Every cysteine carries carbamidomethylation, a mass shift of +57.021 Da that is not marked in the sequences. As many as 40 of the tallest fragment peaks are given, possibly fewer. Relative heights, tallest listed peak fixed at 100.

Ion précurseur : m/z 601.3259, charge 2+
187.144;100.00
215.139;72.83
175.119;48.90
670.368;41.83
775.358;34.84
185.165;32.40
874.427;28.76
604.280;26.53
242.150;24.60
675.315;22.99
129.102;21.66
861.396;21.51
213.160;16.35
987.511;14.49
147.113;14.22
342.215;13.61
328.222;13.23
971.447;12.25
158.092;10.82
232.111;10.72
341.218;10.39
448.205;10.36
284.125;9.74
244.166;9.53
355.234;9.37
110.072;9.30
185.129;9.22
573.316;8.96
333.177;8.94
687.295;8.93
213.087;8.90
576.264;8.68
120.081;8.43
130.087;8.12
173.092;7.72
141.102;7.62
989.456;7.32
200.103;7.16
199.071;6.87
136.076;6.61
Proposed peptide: TLIVAQQDADK
ID confidence: 0.99
Other possibilities: none
Elemental formula: C51H88N14O19 | Share of listed intensity explained: 53% | Bonds covered: 7 of 10 | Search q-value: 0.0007 | Observed mass: 1200.637 Da
Ion assignments: 147.113 [y1 +K]; 333.177 [y3 +AD]; 448.205 [y4 +D]; 576.264 [y5 +Q]; 775.358 [y7 +AQ]; 874.427 [y8 +V]; 987.511 [y9 +I]; 215.139 [b2 +TL]; 328.222 [b3 +I]; 129.102 [y1-H2O]; 130.087 [y1-NH3]; 687.295 [y6-NH3]; 187.144 [a2]; 185.165 [int IV-CO]; 200.103 [int AQ]; 213.160 [int IV]

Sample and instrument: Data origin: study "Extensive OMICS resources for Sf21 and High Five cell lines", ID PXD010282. The study's record names Spodoptera frugiperda and Trichoplusia ni. Recorded for this sample: strain: Sf21; material: cells; extract: tryptic peptides, high pH reversed-phase prefractionated; method: MaxQuant Andromeda peak list, HCD FTMS. The peptides result from digestion with trypsin. The software merged each recognised isotope cluster into one peak at charge 1.